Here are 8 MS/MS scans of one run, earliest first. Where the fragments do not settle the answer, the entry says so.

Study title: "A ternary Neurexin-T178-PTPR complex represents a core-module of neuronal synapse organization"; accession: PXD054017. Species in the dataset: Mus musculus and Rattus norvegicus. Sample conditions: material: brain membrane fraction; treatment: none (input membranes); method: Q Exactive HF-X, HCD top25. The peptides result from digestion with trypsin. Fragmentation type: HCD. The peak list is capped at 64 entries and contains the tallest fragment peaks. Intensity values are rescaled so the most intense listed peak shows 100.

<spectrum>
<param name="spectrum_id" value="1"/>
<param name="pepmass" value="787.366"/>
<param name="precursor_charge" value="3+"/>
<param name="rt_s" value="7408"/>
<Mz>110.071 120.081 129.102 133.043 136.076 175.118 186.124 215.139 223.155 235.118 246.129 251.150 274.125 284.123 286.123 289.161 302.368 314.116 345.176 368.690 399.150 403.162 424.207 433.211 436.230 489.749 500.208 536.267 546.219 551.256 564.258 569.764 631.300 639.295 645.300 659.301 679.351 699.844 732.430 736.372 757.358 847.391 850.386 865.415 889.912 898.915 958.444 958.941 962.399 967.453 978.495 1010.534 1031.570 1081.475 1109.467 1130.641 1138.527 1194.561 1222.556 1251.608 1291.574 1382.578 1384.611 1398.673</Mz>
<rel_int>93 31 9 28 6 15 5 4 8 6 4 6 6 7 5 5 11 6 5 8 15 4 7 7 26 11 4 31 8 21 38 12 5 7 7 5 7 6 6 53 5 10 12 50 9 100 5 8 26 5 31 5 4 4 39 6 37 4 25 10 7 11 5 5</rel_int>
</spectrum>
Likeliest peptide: C[Pyro-carbamidomethyl]GILHPGEDFLC[Carbamidomethyl]LEGKDFNR - 70%
Precursor neutral mass: 2359.076 Da
Peak annotations:
m/z 110.071: immonium H
m/z 120.081: immonium F
m/z 133.043: immonium C(cam)
m/z 175.118: y1
m/z 186.124: int GK
m/z 223.155: int LH-CO
m/z 235.118: int HP
m/z 246.129: int LC[Carbamidomethyl]-CO
m/z 251.150: int LH
m/z 274.125: int LC[Carbamidomethyl]
m/z 284.123: int PGE
m/z 286.123: a3
m/z 289.161: y2
m/z 314.116: b3
m/z 368.690: y6^2+
m/z 399.150: int PGED
m/z 403.162: int C[Carbamidomethyl]LE
m/z 433.211: y7^2+
m/z 436.230: y3
m/z 489.749: y8^2+
m/z 536.267: a5
m/z 546.219: int PGEDF
m/z 551.256: y4
m/z 564.258: b5
m/z 569.764: y9^2+
m/z 659.301: int PGEDFL
m/z 679.351: y5
m/z 699.844: y11^2+
m/z 736.372: y6
m/z 757.358: y12^2+
m/z 850.386: y14^2+
m/z 865.415: y7
m/z 889.912: y15-H2O^2+
m/z 898.915: y15^2+
m/z 958.444: y16-H2O^2+
m/z 958.941: y16-H2O^2+ M+1
m/z 962.399: b9
m/z 967.453: y16^2+
m/z 978.495: y8
m/z 1081.475: a10
m/z 1109.467: b10
m/z 1138.527: y9
m/z 1194.561: a11
m/z 1222.556: b11
m/z 1251.608: y10
m/z 1382.578: b12
m/z 1398.673: y11

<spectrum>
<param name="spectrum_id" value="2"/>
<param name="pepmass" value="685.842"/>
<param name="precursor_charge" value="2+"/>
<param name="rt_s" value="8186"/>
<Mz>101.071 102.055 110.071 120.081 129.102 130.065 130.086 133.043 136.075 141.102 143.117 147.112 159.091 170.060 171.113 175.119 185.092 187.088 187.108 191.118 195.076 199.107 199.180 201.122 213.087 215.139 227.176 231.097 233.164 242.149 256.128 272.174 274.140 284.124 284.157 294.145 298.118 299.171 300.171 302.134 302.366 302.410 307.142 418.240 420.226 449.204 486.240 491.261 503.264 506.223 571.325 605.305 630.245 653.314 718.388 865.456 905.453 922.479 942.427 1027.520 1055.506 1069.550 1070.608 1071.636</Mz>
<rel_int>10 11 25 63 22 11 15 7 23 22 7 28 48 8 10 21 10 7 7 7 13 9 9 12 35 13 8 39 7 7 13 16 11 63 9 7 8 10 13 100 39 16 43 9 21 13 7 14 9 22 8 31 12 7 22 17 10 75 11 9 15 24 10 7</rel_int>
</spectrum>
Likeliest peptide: [Formyl]-TTAFGFLNALC[Carbamidomethyl]K - 85%
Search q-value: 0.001 | Precursor neutral mass: 1369.669 Da
Peak annotations:
m/z 102.055: a1
m/z 120.081: immonium F
m/z 129.102: y1-H2O
m/z 130.086: y1-NH3
m/z 133.043: immonium C(cam)
m/z 147.112: y1
m/z 213.087: b2-H2O
m/z 231.097: b2
m/z 274.140: a3
m/z 284.124: b3-H2O
m/z 299.171: int LNA
m/z 302.134: b3
m/z 307.142: y2
m/z 420.226: y3
m/z 449.204: b4
m/z 491.261: y4
m/z 506.223: b5
m/z 605.305: y5
m/z 718.388: y6
m/z 865.456: y7
m/z 905.453: y8-NH3
m/z 922.479: y8
m/z 1069.550: y9

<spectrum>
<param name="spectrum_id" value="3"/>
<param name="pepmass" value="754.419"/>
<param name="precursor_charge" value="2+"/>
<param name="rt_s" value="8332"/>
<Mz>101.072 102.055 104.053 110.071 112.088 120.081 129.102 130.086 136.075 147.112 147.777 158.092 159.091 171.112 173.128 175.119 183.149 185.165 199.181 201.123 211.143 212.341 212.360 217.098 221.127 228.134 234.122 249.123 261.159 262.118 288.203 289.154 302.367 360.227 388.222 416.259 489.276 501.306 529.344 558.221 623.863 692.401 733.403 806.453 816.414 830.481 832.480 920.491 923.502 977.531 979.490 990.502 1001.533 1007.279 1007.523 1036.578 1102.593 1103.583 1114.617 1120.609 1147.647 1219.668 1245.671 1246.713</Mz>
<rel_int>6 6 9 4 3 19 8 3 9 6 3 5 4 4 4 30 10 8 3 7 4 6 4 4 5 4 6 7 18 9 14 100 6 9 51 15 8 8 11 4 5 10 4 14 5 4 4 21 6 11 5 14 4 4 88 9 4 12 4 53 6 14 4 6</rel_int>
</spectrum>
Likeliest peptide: [Formyl]-FIVLSNNYLQIR - 85%
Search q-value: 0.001 | Precursor neutral mass: 1506.823 Da
Peak annotations:
m/z 101.072: immonium Q
m/z 112.088: immonium R-NH3
m/z 120.081: immonium F
m/z 136.075: immonium Y
m/z 158.092: y1-NH3
m/z 173.128: int LS-CO
m/z 175.119: y1
m/z 201.123: int LS
m/z 261.159: a2
m/z 288.203: y2
m/z 289.154: b2
m/z 360.227: a3
m/z 388.222: b3
m/z 416.259: y3
m/z 501.306: b4
m/z 529.344: y4
m/z 692.401: y5
m/z 806.453: y6
m/z 816.414: b7
m/z 920.491: y7
m/z 979.490: b8
m/z 990.502: y8-NH3
m/z 1007.523: y8
m/z 1102.593: y9-H2O
m/z 1103.583: y9-NH3
m/z 1120.609: y9
m/z 1219.668: y10

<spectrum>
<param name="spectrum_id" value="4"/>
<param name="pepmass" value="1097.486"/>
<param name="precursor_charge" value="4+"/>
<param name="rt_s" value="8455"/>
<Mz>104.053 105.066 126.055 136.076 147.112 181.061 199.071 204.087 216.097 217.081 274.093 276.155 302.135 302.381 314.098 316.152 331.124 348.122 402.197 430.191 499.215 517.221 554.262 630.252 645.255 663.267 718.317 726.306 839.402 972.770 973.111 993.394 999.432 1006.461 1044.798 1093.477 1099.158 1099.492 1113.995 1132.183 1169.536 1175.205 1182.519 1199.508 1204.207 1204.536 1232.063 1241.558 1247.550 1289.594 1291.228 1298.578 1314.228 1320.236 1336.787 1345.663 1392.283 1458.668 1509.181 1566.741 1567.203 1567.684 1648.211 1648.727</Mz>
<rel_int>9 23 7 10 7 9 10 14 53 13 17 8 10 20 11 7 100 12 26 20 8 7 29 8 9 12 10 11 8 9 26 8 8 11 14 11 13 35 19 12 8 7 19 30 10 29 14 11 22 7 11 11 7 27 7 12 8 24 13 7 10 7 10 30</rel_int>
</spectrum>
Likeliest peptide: SQN[Deamidated]VSMESEVYDTPENIVHGSGSQLFDHVAEC[Carbamidomethyl]LGDFMEK - 80% or SQ[Deamidated]NVSMESEVYDTPENIVHGSGSQLFDHVAEC[Carbamidomethyl]LGDFMEK - 15%
The doubt is over which residue is modified.
Source protein: Hexokinase-1 (Hk1, P17710) | Precursor neutral mass: 4385.915 Da
Peak annotations under the best match:
m/z 104.053: immonium M
m/z 136.076: immonium Y
m/z 147.112: y1
m/z 199.071: b2-NH3
m/z 216.097: b2
m/z 217.081: int ES
m/z 276.155: y2
m/z 302.135: int N[Deamidated]VS
m/z 314.098: b3-NH3
m/z 316.152: int SEV
m/z 331.124: b3
m/z 348.122: int SME
m/z 402.197: a4
m/z 430.191: b4
m/z 499.215: b5-H2O
m/z 517.221: b5
m/z 554.262: y4
m/z 630.252: b6-H2O
m/z 718.317: y12^2+
m/z 726.306: y6
m/z 839.402: y7
m/z 972.770: y26^3+
m/z 973.111: y26^3+ M+1
m/z 993.394: b9
m/z 999.432: y8
m/z 1006.461: y27^3+
m/z 1044.798: y28^3+
m/z 1099.158: y29^3+
m/z 1099.492: y29^3+ M+1
m/z 1113.995: y20^2+
m/z 1132.183: y30^3+
m/z 1175.205: y31^3+
m/z 1182.519: y21^2+
m/z 1199.508: y10
m/z 1204.207: y32^3+
m/z 1204.536: y32^3+ M+1
m/z 1232.063: y22^2+
m/z 1298.578: y11
m/z 1458.668: y26^2+
m/z 1509.181: y27^2+
m/z 1648.211: y29^2+
m/z 1648.727: y29^2+ M+1

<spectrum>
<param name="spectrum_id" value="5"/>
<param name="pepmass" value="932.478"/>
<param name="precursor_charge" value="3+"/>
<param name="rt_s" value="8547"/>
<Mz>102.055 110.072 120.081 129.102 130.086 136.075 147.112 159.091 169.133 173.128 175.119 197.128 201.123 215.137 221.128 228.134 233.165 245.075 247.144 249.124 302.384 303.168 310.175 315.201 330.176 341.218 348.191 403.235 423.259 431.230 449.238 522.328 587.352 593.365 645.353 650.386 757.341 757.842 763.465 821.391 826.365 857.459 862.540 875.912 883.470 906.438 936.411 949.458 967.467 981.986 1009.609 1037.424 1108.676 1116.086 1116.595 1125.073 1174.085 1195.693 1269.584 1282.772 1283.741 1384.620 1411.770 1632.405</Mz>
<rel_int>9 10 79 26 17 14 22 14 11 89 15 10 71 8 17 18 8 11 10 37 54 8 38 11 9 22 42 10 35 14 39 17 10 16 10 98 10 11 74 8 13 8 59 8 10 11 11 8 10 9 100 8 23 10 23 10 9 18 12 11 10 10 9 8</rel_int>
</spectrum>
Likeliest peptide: SIFTPVS[Phospho]SKELDESSVFVLGAVLYK - 55% or SIFTPVSS[Phospho]KELDESSVFVLGAVLYK - 35%
The doubt is over which residue is modified.
Precursor neutral mass: 2794.412 Da
Peak annotations under the best match:
m/z 102.055: immonium E
m/z 120.081: immonium F
m/z 129.102: y1-H2O
m/z 130.086: y1-NH3
m/z 136.075: immonium Y
m/z 147.112: y1
m/z 169.133: int PV-CO
m/z 173.128: a2
m/z 197.128: int PV
m/z 201.123: b2
m/z 221.128: int FT-CO
m/z 228.134: int GAV
m/z 245.075: int DE
m/z 247.144: int VF
m/z 249.124: int FT
m/z 310.175: y2
m/z 330.176: b3-H2O
m/z 341.218: int VLGA
m/z 348.191: b3
m/z 423.259: y3
m/z 431.230: b4-H2O
m/z 449.238: b4
m/z 522.328: y4
m/z 593.365: y5
m/z 645.353: b6
m/z 650.386: y6
m/z 757.341: b13^2+
m/z 757.842: b13^2+ M+1
m/z 763.465: y7
m/z 862.540: y8
m/z 1009.609: y9
m/z 1108.676: y10
m/z 1174.085: y21^2+
m/z 1195.693: y11
m/z 1269.584: b11
m/z 1384.620: b12
m/z 1411.770: y13

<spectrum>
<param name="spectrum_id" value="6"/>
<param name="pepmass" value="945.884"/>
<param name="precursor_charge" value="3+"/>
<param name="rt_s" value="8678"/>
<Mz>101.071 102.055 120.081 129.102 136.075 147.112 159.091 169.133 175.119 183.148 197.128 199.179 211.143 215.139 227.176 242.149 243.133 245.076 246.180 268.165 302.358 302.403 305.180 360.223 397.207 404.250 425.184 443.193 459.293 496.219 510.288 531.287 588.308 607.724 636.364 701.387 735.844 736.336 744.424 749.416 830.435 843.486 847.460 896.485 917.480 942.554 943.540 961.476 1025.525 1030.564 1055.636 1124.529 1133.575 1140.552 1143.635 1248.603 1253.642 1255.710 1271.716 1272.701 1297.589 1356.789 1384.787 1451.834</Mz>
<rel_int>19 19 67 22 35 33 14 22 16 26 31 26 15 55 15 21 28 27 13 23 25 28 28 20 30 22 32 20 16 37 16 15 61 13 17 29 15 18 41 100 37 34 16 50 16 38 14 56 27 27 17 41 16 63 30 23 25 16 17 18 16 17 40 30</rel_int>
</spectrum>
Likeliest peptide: FSIIRN[Deamidated]GQLIQLPVAEIVVGDIAQIK - 75%
Precursor neutral mass: 2834.630 Da
Peak annotations:
m/z 101.071: immonium Q
m/z 102.055: immonium E
m/z 120.081: immonium F
m/z 129.102: y1-H2O
m/z 147.112: y1
m/z 268.165: int PVA
m/z 397.207: int PVAE
m/z 459.293: y4
m/z 510.288: int PVAEI
m/z 636.364: b11^2+
m/z 744.424: y7
m/z 843.486: y8
m/z 917.480: b8
m/z 942.554: y9
m/z 1030.564: b9
m/z 1055.636: y10
m/z 1143.635: b10
m/z 1255.710: y12
m/z 1271.716: b11
m/z 1272.701: b11 M+1
m/z 1356.789: a12
m/z 1384.787: b12
m/z 1451.834: y14

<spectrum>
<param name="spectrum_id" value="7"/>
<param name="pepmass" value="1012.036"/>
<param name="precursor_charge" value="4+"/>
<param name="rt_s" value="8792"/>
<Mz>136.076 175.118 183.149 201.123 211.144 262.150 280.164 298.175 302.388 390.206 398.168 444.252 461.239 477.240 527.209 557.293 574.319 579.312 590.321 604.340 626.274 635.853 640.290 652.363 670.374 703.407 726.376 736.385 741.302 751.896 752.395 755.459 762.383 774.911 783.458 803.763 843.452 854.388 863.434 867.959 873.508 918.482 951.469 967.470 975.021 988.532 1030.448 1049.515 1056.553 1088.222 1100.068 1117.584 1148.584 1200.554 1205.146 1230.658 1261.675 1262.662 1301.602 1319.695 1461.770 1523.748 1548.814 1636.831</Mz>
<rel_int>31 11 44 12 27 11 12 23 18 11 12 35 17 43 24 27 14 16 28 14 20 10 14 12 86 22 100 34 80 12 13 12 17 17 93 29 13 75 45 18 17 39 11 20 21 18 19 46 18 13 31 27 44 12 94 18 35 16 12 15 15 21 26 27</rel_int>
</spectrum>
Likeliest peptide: DKAELILPN[Deamidated]GQEVDIPISYLTSVSSLIVWHPANPAEK - 65% or DKAELILPNGQ[Deamidated]EVDIPISYLTSVSSLIVWHPANPAEK - 5%
The doubt is over which residue is modified.
Precursor neutral mass: 4044.115 Da
Peak annotations under the best match:
m/z 136.076: immonium Y
m/z 183.149: int LP-CO
m/z 201.123: int IS
m/z 211.144: int LP
m/z 280.164: int PIS-H2O
m/z 298.175: int PIS
m/z 398.168: int PN[Deamidated]GQ
m/z 444.252: y4
m/z 461.239: int PISY
m/z 527.209: int PN[Deamidated]GQE
m/z 557.293: b5
m/z 574.319: int PISYL
m/z 626.274: int PN[Deamidated]GQEV
m/z 652.363: b6-H2O
m/z 670.374: b6
m/z 726.376: y7
m/z 755.459: a7
m/z 762.383: b14^2+
m/z 774.911: y14^2+
m/z 783.458: b7
m/z 803.763: y22^3+
m/z 863.434: y8
m/z 867.959: y16^2+
m/z 918.482: y17^2+
m/z 975.021: y18^2+
m/z 1049.515: y9
m/z 1056.553: y19^2+
m/z 1088.222: y30^3+
m/z 1100.068: y20^2+
m/z 1148.584: y10
m/z 1205.146: y22^2+
m/z 1261.675: y11
m/z 1262.662: y11 M+1
m/z 1461.770: y13
m/z 1523.748: b14
m/z 1548.814: y14
m/z 1636.831: b15

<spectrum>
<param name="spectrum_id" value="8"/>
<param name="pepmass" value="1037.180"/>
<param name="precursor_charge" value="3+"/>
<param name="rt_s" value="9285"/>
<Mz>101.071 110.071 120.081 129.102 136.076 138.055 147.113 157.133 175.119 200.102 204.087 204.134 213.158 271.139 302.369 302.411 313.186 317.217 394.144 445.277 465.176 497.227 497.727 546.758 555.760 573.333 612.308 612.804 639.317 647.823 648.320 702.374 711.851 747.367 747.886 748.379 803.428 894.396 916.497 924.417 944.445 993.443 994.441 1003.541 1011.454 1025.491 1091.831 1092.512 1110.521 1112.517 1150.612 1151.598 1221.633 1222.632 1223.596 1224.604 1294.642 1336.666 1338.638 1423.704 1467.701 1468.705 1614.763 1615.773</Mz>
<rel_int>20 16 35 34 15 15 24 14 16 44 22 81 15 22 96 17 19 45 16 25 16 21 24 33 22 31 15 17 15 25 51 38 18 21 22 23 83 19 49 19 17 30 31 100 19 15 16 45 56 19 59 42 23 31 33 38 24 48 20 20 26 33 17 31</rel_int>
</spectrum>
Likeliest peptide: TPHIDSC[Carbamidomethyl]LSVIAQAFMDAFSLTEQQLGK at M+2 - 99%
Precursor neutral mass: 3108.518 Da (M+2 peak)
Peak annotations:
m/z 101.071: immonium Q
m/z 110.071: immonium H
m/z 120.081: immonium F
m/z 129.102: y1-H2O
m/z 147.113: y1
m/z 200.102: int AQ
m/z 204.134: y2
m/z 213.158: int VI
m/z 271.139: int AQA
m/z 313.186: int IAQ
m/z 317.217: y3
m/z 394.144: int FMD
m/z 445.277: y4
m/z 465.176: int AFMD
m/z 497.227: b9-H2O^2+
m/z 497.727: b9-H2O^2+ M+1
m/z 546.758: b10-H2O^2+
m/z 555.760: b10^2+
m/z 573.333: y5
m/z 612.308: b11^2+
m/z 612.804: b11^2+ M+1
m/z 647.823: b12^2+
m/z 648.320: b12^2+ M+1
m/z 702.374: y6
m/z 711.851: b13^2+
m/z 747.367: b14^2+
m/z 803.428: y7
m/z 916.497: y8
m/z 924.417: b8
m/z 993.443: b9-H2O
m/z 994.441: b9-H2O M+1
m/z 1003.541: y9
m/z 1011.454: b9
m/z 1110.521: b10
m/z 1150.612: y10
m/z 1151.598: y10 M+1
m/z 1221.633: y11
m/z 1222.632: y11 M+1
m/z 1223.596: b11
m/z 1224.604: b11 M+1
m/z 1294.642: b12
m/z 1336.666: y12
m/z 1467.701: y13
m/z 1468.705: y13 M+1
m/z 1614.763: y14
m/z 1615.773: y14 M+1